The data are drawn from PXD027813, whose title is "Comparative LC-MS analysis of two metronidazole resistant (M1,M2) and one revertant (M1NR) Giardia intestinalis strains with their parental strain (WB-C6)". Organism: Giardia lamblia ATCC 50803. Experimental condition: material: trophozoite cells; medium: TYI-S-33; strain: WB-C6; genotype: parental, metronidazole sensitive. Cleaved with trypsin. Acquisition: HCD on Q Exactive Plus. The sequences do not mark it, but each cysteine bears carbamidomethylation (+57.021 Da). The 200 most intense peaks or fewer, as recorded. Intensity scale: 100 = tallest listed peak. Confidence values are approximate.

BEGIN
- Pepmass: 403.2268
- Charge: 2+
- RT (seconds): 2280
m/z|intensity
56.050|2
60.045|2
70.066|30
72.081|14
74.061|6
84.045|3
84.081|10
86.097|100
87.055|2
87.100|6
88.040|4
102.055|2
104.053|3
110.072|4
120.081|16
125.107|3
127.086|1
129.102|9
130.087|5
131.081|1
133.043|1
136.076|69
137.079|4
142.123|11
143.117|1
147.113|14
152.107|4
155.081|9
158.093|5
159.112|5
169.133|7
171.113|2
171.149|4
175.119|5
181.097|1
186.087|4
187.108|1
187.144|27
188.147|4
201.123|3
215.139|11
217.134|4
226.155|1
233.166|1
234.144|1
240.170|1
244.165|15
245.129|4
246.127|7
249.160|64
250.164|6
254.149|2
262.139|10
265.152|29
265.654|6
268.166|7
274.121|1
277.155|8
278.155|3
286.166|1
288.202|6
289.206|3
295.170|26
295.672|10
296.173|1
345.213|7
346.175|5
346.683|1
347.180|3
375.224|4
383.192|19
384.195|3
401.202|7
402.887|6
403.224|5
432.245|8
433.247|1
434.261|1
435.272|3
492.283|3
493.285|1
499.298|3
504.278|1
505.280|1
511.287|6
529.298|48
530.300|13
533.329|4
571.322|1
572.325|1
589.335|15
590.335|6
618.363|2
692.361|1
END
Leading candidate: LYPGLDK
Probability: 99%
Mods: none; Elemental formula: C38H60N8O11; Calculated mass: 804.4382 Da; Precursor mass error: +1.1 ppm; Protein: Ribosomal protein L5 (GL50803_0017395, E2RU47); Measured neutral mass: 804.439 Da
Annotated peaks:
  70.066 immonium P
  84.081 immonium K-NH3
  86.097 immonium L/I
  87.100 immonium L/I iso1
  88.040 immonium D
  127.086 internal PG-CO
  129.102 y1-H2O
  130.087 y1-NH3
  136.076 immonium Y
  137.079 immonium Y iso1
  143.117 internal GL-CO
  147.113 y1
  155.081 internal PG
  171.113 internal GL
  249.160 a2
  250.164 a2 iso1
  262.139 y2
  265.152 y5²⁺
  265.654 y5²⁺ iso1
  268.166 internal PGL
  277.155 b2
  278.155 b2 iso1
  346.683 y6²⁺
  375.224 y3
  383.192 internal PGLD
  384.195 internal PGLD iso1
  403.224 prec²⁺
  432.245 y4
  433.247 y4 iso1
  511.287 y5-H2O
  529.298 y5
  530.300 y5 iso1
  692.361 y6